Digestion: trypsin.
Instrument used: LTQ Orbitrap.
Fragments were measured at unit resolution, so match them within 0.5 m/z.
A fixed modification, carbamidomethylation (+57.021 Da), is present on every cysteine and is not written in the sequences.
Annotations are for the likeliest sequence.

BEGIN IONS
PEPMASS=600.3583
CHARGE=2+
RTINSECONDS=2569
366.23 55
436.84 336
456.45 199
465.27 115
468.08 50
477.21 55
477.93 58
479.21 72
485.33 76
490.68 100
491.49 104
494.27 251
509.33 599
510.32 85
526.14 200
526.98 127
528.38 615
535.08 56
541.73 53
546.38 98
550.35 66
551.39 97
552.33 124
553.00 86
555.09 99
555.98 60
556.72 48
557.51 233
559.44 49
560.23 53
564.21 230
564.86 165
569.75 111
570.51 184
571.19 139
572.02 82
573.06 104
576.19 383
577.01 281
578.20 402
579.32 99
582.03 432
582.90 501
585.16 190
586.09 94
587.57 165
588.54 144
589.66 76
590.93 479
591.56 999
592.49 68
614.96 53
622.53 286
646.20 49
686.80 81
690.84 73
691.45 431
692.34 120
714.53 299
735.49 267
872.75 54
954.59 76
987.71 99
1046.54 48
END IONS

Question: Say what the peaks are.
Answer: 509.33 [y5], 622.53 [y6], 735.49 [y7], 436.84 [y8(2+)], 987.71 [y9], 494.27 [y9(2+)], 465.27 [b4], 691.45 [b6], 485.33 [y9-18(2+)], 550.35 [a5], 591.56 [precursor-18(2+)], 510.32 [y5 isotope], 692.34 [b6 isotope]

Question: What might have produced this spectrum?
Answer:
1) VLDHLIPGTTK[Label:13C(6)]	99%

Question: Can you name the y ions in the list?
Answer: y5, y6, y7, y8 and y9.

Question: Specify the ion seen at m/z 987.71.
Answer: The ion y9 gives the peak at m/z 987.71; it corresponds to the last 9 residues (DHLIPGTTK), charge 1+.

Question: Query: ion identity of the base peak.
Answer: At m/z 591.56 the ion is precursor-18(2+), which denotes the whole peptide after loss of water.

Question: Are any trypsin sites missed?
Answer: None were missed.